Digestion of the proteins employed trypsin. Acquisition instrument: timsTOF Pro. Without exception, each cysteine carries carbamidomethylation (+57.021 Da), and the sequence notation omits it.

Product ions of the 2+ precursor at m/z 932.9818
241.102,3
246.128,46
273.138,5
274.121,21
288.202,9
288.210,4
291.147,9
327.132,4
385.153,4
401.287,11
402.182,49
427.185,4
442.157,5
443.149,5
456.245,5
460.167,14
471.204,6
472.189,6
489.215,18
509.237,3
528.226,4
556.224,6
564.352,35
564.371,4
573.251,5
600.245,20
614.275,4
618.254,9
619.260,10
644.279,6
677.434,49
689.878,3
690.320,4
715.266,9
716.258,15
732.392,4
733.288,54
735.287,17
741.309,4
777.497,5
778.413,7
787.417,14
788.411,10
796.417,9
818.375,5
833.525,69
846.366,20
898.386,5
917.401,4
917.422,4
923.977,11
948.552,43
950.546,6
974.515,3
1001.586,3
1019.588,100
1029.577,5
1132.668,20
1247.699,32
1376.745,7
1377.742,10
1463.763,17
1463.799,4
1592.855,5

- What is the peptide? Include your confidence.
  CIQSEDIAEGVLYVLR [99%]

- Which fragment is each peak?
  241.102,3 unassigned
246.128,46 a2
273.138,5 unassigned
274.121,21 b2
288.202,9 y2
288.210,4 unassigned
291.147,9 unassigned
327.132,4 unassigned
385.153,4 b3-NH3
401.287,11 unassigned
402.182,49 b3
427.185,4 unassigned
442.157,5 unassigned
443.149,5 unassigned
456.245,5 unassigned
460.167,14 int QSED
471.204,6 b4-H2O
472.189,6 b4-NH3
489.215,18 b4
509.237,3 unassigned
528.226,4 unassigned
556.224,6 unassigned
564.352,35 unassigned
564.371,4 unassigned
573.251,5 unassigned
600.245,20 b5-H2O
614.275,4 unassigned
618.254,9 b5
619.260,10 unassigned
644.279,6 unassigned
677.434,49 unassigned
689.878,3 unassigned
690.320,4 unassigned
715.266,9 b6-H2O
716.258,15 b6-NH3
732.392,4 y13++
733.288,54 b6
735.287,17 unassigned
741.309,4 unassigned
777.497,5 unassigned
778.413,7 unassigned
787.417,14 y14-H2O++
788.411,10 unassigned
796.417,9 y14++
818.375,5 a7
833.525,69 unassigned
846.366,20 b7
898.386,5 unassigned
917.401,4 b8
917.422,4 unassigned
923.977,11 precursor-H2O++
948.552,43 y8
950.546,6 unassigned
974.515,3 unassigned
1001.586,3 y9-H2O
1019.588,100 y9
1029.577,5 unassigned
1132.668,20 y10
1247.699,32 y11
1376.745,7 y12
1377.742,10 y12 M+1
1463.763,17 y13
1463.799,4 unassigned
1592.855,5 unassigned

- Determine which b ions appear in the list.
  b2, b3, b4, b5, b6, b7 and b8.